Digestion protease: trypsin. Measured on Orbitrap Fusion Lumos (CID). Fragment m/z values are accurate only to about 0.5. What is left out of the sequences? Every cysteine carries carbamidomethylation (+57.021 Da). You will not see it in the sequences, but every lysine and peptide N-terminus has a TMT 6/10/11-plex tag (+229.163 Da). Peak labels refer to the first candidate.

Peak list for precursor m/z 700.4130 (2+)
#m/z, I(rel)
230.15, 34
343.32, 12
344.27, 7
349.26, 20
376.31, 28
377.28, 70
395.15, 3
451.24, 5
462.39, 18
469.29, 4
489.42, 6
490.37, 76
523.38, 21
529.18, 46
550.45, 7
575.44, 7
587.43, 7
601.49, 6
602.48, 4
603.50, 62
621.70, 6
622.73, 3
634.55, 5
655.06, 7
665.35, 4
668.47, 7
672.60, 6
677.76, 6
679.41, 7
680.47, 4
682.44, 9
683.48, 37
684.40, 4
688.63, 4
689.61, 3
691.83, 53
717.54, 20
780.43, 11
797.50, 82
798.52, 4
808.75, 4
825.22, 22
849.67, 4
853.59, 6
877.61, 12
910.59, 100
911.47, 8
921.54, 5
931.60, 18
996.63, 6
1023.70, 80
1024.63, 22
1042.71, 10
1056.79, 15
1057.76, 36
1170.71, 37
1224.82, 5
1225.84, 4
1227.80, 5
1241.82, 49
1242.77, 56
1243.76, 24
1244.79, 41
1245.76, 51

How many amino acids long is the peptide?
The peptide is 7 residues long.

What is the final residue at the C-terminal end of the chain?
Lysine, i.e. K.

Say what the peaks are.
376.31: y1
523.38: y2
683.48: y3
797.50: y4
910.59: y5
1023.70: y6
377.28: b1
490.37: b2
603.50: b3
717.54: b4
877.61: b5
665.35: y3-H2O
780.43: y4-NH3
349.26: a1
462.39: a2
575.44: a3
996.63: a6
691.83: precursor-H2O^2
684.40: y3 M+1
798.52: y4 M+1
911.47: y5 M+1

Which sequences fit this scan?
FIINCFK
Assignment confidence: very strong
Alternatives: -

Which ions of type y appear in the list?
y1, y2, y3, y4, y5 and y6.

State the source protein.
Motile sperm domain-containing protein 2 (MOSPD2, Q8NHP6), residues 166 to 172.

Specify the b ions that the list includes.
b1, b2, b3, b4 and b5.

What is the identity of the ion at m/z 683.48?
m/z 683.48 is identified as y3, representing the last 3 residues (CFK), charge 1+.